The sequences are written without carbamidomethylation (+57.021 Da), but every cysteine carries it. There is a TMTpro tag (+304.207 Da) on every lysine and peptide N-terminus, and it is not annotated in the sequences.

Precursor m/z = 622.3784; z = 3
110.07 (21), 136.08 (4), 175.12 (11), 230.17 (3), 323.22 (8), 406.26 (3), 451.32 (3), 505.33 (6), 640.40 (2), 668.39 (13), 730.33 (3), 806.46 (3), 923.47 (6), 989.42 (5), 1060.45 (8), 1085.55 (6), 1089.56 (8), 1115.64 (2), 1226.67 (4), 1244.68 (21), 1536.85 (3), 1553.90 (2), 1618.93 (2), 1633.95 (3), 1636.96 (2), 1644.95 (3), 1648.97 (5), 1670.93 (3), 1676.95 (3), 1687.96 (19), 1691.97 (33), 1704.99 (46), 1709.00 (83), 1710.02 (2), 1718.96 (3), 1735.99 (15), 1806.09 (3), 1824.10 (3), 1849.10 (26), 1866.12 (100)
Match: EREQLANLKR
Confidence in the match: uncertain
Fragment annotation:
m/z 175.12: y1
m/z 406.26: a1

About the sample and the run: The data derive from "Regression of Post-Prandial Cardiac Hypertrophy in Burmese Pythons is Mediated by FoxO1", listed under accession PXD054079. Organism: Python bivittatus. Conditions of this sample: material: heart ventricle tissue; mixed: pooled feeding timepoints (TMT multiplex). The sample was digested using trypsin. Instrument for these spectra: Q Exactive HF-X. The peak lists were processed by MaxQuant, which moves fragments of known charge to their 1+ m/z.